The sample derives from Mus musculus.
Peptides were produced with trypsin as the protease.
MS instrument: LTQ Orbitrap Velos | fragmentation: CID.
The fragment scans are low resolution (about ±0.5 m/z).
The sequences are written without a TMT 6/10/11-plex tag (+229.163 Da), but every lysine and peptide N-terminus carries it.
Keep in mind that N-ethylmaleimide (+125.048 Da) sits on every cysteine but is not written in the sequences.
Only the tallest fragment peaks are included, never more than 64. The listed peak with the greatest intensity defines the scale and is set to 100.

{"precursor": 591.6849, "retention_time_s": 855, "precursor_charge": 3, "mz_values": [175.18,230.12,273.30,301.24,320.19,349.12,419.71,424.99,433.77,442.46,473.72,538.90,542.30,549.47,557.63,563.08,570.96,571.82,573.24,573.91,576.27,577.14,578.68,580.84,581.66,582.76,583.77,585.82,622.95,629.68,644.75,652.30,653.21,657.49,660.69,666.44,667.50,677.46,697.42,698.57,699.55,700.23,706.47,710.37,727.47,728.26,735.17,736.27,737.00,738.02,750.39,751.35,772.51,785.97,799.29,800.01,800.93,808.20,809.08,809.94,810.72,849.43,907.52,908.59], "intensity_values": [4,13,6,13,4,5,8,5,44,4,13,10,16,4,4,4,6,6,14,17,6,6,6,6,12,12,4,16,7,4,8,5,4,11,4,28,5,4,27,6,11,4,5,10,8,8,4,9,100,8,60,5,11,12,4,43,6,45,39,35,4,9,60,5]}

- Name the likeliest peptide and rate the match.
  APSGPARPLPASPAVR
Estimated probability: 99%
Not ruled out: none in contention

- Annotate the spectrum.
  y1 175.18
y7 697.42
y9 907.52
y15 2+ 737.00
b1 301.24
b4 542.30
b6 710.37
b7 2+ 433.77
b9 2+ 538.90
b11 2+ 622.95
b12 2+ 666.44
b14 2+ 750.39
b15 2+ 800.01
b7-NH3 849.43
b12-H2O 2+ 657.49
a1 273.30
b8-NH3 2+ or b8-H2O 2+ 473.72
precursor-H2O 3+ 585.82
y7 M+1 698.57
y9 M+1 908.59

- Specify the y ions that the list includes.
  y1, y7, y9 and y15.

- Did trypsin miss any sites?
  Missed sites: 0.